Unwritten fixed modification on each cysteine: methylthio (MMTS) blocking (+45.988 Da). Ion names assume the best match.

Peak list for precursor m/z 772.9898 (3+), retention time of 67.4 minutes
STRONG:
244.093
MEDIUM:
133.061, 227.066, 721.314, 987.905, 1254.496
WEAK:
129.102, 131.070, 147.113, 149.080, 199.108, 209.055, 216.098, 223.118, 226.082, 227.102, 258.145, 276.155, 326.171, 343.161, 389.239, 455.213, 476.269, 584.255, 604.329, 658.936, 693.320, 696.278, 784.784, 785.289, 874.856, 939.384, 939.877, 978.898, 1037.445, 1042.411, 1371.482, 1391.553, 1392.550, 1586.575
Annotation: 129.102 [y1-H2O] | 147.113 [y1] | 199.108 [internal PE-CO] | 216.098 [a2] | 226.082 [b2-H2O] | 227.066 [b2-NH3] | 227.102 [internal PE] | 244.093 [b2] | 258.145 [y2-H2O] | 276.155 [y2] | 326.171 [internal VPE] | 343.161 [b3] | 389.239 [y3] | 455.213 [internal PEVE] | 476.269 [y4] | 584.255 [internal PEVEE] | 604.329 [y6] | 658.936 [y18+++] | 696.278 [y13++] | 721.314 [internal PEVEEH] | 874.856 [y16++] | 939.384 [y17++] | 939.877 [y17++ iso1] | 978.898 [y18-H2O++] | 987.905 [y18++] | 1037.445 [y19++] | 1042.411 [y10] | 1254.496 [y12] | 1391.553 [y13] | 1392.550 [y13 iso1]
Top hit: DQVPEVEEHPDCSSDGASLEK
Estimated probability: 0.99
Modifications: only the fixed ones
Elemental formula: C93H145N25O40S2
Monoisotopic mass: 2315.9522 Da
Mass error: -2.0 ppm
Backbone bonds with an ion: 12 of 20
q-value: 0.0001
Precursor neutral mass: 2315.948 Da

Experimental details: The biological material was derived from Marchantia polymorpha. Digest: trypsin. Peptides were fragmented with HCD and the spectra were recorded on Orbitrap Exploris 480.